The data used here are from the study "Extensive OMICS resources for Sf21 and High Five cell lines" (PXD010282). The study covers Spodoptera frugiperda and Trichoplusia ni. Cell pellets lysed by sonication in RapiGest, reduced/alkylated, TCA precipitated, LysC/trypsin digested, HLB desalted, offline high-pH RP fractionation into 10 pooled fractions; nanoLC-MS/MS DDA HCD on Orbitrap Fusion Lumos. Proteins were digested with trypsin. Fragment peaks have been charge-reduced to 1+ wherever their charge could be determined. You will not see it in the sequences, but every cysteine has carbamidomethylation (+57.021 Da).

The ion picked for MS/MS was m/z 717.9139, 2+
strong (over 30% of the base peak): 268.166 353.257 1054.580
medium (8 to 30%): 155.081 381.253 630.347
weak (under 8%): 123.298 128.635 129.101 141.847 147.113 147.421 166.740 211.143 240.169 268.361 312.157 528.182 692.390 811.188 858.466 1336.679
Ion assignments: y10+ 1054.58, b3+ 268.17, a4+ 353.26, y6+ 630.35, int PG 155.08, b4+ 381.25, a3+ 240.17, b7+ 692.39, y8+ 858.47, int PVD 312.16, b2+ 211.14, y1-H2O+ 129.10, y1+ 147.11
Best hit: LPGIPVDLPAVSEK, 60%; or LPGLPVDLPAVSEK, 40%
These differ only by I and L, which have the same mass.
Measured neutral mass: 1433.813 Da